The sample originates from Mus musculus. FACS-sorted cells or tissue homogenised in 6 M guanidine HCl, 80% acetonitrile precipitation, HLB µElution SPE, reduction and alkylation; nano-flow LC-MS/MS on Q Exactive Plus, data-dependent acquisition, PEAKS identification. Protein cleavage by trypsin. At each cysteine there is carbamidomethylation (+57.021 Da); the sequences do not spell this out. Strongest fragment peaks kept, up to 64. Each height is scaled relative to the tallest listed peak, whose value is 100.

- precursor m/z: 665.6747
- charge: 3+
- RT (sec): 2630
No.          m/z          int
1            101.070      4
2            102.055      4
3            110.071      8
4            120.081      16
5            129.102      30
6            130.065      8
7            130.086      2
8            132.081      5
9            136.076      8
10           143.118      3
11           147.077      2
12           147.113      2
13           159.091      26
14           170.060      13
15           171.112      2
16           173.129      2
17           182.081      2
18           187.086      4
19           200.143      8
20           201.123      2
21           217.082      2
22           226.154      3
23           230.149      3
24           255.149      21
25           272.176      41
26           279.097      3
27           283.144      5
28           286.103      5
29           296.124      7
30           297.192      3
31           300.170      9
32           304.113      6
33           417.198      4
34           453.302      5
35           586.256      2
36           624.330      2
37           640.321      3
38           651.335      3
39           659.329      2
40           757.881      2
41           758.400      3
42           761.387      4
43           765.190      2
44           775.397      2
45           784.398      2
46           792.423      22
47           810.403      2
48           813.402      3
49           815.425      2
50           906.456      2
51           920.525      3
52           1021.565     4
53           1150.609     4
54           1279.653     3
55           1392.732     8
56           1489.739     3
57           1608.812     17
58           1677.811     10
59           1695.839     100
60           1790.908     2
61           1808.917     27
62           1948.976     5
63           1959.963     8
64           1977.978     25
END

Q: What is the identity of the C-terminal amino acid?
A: Tyrosine, symbol Y.

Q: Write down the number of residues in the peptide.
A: It has 17 residues.

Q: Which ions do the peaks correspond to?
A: y1 (182.08); y2 (296.12); y5 (624.33); y7 (792.42); y8 (920.53); y9 (1021.57); y10 (1150.61); y11 (1279.65); y11(2+) (640.32); y12 (1392.73); y13(2+) (761.39); y14 (1608.81); y15 (1695.84); y16 (1808.92); b2 (300.17); y2-NH3 (279.10); y7-NH3 (775.40); y15-H2O (1677.81); y16-H2O (1790.91); a2 (272.18); int. LS-CO (173.13); int. LS (201.12); int. SE (217.08); int. KP (226.15); int. TK (230.15); int. SSE-H2O (286.10); int. KPA (297.19); int. SSE (304.11); int. LSSE (417.20); E immonium (102.06); Y immonium (136.08); W immonium (159.09)

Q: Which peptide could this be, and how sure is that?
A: WLSSEIEETKPAKTVNY
Confidence: high

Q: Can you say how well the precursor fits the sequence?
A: The error is +1.3 ppm relative to the theoretical m/z of 665.6738.

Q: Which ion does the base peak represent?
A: The signal at m/z 1695.839 corresponds to y15, namely the last 15 residues (SSEIEETKPAKTVNY), charge 1+.

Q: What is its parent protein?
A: NADH dehydrogenase [ubiquinone] 1 alpha subcomplex subunit 9, mitochondrial (Ndufa9, Q9DC69), residues 361 to 377.